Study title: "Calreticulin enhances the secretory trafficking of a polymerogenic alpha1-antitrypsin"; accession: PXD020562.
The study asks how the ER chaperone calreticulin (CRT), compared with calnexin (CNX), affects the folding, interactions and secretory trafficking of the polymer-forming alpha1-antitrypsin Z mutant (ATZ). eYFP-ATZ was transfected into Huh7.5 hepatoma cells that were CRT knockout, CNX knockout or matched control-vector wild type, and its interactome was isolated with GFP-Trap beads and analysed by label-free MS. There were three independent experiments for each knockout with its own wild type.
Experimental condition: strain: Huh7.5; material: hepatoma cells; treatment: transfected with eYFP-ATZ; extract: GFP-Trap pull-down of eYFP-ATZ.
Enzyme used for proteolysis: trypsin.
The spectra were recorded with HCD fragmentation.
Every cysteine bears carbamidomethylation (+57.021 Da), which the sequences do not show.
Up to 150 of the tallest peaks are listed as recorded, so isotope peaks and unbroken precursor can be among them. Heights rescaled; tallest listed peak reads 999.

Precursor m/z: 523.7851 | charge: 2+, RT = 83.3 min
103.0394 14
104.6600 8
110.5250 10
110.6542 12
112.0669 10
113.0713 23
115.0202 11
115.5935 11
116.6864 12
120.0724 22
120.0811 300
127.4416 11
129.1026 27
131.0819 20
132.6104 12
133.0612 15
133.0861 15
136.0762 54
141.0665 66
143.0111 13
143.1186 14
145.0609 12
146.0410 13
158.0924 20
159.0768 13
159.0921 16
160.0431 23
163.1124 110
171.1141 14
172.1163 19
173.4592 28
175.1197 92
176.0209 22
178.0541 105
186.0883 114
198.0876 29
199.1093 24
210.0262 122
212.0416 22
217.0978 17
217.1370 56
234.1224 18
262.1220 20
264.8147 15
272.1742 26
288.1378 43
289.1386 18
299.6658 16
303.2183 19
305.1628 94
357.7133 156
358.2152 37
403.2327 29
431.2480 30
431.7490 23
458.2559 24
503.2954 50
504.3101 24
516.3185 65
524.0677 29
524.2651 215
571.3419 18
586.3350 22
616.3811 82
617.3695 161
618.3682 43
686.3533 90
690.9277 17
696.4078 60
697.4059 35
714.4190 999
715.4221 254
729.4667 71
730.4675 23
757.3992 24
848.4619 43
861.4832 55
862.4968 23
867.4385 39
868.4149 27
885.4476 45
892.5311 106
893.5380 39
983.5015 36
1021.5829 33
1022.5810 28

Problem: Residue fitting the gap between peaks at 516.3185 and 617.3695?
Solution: The residue mass of threonine (T) is 101.0477, which matches the gap of 101.0510.

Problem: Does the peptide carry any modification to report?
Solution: Modifications to report: none.

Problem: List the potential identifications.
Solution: GGAFPTIVER 99%

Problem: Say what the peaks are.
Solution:
Imm-F: 120.0811
a3: 158.0924
int(PT-CO): 171.1141
y1: 175.1197
b3: 186.0883
int(PT): 199.1093
y6++: 357.7133
y6++ 13C: 358.2152
y3: 403.2327
y7++: 431.2480
y7++ 13C: 431.7490
y8-NH3++: 458.2559
y4: 516.3185
y5: 617.3695
y5 13C: 618.3682
y6-H2O: 696.4078
y6-H2O 13C: 697.4059
y6: 714.4190
y6 13C: 715.4221
y7: 861.4832

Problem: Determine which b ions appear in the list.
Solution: b3.

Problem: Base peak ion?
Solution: For m/z 714.4190, the assignment is y6: the last 6 residues (PTIVER), charge 1+.

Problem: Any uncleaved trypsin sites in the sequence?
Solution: Missed cleavages: none.

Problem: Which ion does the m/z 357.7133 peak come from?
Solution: m/z 357.7133 corresponds to y6++, i.e. the last 6 residues (PTIVER), charge 2+.